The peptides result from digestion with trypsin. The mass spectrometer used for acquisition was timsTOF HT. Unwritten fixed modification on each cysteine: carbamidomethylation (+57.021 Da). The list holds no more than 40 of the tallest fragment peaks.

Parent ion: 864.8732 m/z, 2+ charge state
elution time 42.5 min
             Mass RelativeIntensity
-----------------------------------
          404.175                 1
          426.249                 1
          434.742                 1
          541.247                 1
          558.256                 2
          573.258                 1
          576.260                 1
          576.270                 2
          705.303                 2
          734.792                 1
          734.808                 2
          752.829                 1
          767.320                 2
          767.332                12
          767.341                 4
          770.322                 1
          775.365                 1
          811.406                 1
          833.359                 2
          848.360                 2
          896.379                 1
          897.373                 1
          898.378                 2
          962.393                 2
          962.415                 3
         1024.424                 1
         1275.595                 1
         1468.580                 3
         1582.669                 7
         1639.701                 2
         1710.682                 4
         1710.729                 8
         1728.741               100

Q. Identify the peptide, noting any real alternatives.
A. FLGEEEQEPEHQEGA
Estimated confidence: 99%
Other contenders: none found

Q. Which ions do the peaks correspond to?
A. 404.175 y4, 541.247 y5, 558.256 b5-H2O, 576.270 b5, 705.303 b6, 734.792 y13(2+), 767.332 y7, 833.359 b7, 896.379 y8, 962.415 b8, 1024.424 y9, 1468.580 y13, 1582.669 b13, 1639.701 b14, 1728.741 precursor